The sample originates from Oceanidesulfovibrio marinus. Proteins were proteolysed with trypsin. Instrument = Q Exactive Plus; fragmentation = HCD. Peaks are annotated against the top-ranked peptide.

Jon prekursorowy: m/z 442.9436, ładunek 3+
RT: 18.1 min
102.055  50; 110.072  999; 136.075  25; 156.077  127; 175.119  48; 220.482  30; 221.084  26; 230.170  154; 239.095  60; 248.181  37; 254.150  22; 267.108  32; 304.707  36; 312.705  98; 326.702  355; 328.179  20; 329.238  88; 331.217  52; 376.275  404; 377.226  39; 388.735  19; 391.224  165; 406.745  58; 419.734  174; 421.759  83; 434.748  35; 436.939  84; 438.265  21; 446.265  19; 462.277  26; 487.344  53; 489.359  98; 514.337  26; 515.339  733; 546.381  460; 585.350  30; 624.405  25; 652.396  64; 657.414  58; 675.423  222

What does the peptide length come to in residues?
Number of residues: 8.

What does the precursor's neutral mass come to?
Evaluating 3 × (m/z − 1.00728) gives 1325.809 Da.

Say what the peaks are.
y1	376.275
y2	489.359
y3	546.381
y4	675.423
y5^2+	406.745
b1	331.217
b3	515.339
b4	652.396
b4^2+	326.702
b5^2+	391.224
b6^2+	419.734
y4-H2O	657.414
a3	487.344
a4	624.405
parent-H2O^3+	436.939
internal HE	267.108
imm E	102.055
imm H	110.072
tag ion	230.170

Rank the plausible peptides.
[TMT6plex]-TIAHEGIK[TMT6plex] - very high, 99%

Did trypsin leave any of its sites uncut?
No, none.